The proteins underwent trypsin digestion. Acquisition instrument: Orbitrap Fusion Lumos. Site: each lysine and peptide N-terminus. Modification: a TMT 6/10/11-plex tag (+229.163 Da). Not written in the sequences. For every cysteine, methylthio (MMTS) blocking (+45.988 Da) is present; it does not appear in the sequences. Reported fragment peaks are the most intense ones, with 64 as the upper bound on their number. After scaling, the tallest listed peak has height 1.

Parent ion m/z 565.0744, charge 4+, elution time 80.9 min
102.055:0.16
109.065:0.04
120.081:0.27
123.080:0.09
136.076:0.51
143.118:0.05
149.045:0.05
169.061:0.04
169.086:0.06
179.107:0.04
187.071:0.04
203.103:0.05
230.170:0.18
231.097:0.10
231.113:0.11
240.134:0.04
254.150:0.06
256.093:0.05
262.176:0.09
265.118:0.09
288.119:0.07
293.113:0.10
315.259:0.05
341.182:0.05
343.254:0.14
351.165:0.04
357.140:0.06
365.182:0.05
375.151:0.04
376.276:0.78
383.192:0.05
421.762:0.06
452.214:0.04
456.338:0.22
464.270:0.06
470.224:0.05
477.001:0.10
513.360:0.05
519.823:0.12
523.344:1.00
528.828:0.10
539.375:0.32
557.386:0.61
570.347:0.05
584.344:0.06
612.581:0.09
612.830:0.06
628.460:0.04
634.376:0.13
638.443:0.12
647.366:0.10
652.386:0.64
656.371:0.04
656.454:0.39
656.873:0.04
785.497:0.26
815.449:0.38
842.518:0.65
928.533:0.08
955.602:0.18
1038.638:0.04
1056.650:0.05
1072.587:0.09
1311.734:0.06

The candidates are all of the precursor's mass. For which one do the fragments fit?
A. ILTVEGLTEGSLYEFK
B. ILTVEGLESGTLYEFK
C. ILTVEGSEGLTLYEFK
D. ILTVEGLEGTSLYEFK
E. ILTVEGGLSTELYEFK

Answer: A
For the b and y ions, the match counts are 15 for A, 13 for B, 12 for C, 13 for D and 12 for E.

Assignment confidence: 0.99
What each peak is: 523.344 y2 | 376.276 y1 | 842.518 b6 | 652.386 y3 | 557.386 b3 | 136.076 imm(Y) | 656.454 b4 | 815.449 y4 | 539.375 b3-H2O | 120.081 imm(F) | 785.497 b5 | 456.338 b2 | 230.170 intact tag | 955.602 b7 | 102.055 imm(E) | 343.254 b1 | 634.376 y3-H2O | 638.443 b4-H2O | 231.097 TE internal | 293.113 YE internal | 1072.587 y7 | 265.118 YE-CO internal | 262.176 y2(2+) | 928.533 y5 | 288.119 TEG internal | 1311.734 b11-H2O | 203.103 TE-CO internal | 315.259 a1 | 1056.650 b8 | 628.460 a4 | 1038.638 b8-H2O | 375.151 TEGS internal | 169.061 EG-H2O internal | 187.071 EG internal